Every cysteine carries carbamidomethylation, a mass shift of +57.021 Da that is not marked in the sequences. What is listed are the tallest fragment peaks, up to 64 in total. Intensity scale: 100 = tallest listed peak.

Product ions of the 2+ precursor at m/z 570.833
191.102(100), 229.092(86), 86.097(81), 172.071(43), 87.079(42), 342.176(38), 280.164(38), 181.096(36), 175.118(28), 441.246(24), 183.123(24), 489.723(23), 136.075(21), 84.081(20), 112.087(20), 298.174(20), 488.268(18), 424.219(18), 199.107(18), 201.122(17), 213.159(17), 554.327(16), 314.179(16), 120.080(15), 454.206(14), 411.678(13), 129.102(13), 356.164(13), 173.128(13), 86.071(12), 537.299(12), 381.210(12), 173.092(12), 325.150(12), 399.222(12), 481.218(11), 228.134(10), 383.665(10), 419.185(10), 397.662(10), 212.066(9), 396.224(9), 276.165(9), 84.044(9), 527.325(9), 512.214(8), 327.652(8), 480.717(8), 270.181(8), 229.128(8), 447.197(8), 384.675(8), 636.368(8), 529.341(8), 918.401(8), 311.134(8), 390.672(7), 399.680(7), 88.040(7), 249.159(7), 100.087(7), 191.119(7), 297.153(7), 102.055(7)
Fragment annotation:
191.102 y2
488.268 y5
172.071 b2
229.092 b3
342.176 b4
441.246 b5
554.327 b6
173.092 y2-H2O
212.066 b3-NH3
325.150 b4-NH3
424.219 b5-NH3
537.299 b6-NH3
636.368 b7-NH3
314.179 a4
173.128 internal TV-CO
181.096 internal PT-H2O
199.107 internal PT
201.122 internal TV
213.159 internal IV
228.134 internal GGI
270.181 internal GIV
280.164 internal VPT-H2O
298.174 internal VPT
399.222 internal PTVT
86.097 imm L/I
Suggested sequence: NGGIVIVPTVTA [99%]
Formula: C51H89N13O16
Cleavages seen: 7 of 11
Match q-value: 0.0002
Neutral mass: 1139.651 Da

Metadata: Organism(s): Nitrospira moscoviensis. Conditions of this sample: run type: fraction series; strain: M-1; genome: NZ_CP011801.1; material: cells; medium: NOB mineral salts medium with nitrite; setting: membrane bioreactor, steady state; extract: soluble protein fraction, high pH reversed-phase fractionated; fraction: high pH fraction 5. Cleavage enzyme: trypsin. The experiment used Q Exactive as its mass spectrometer.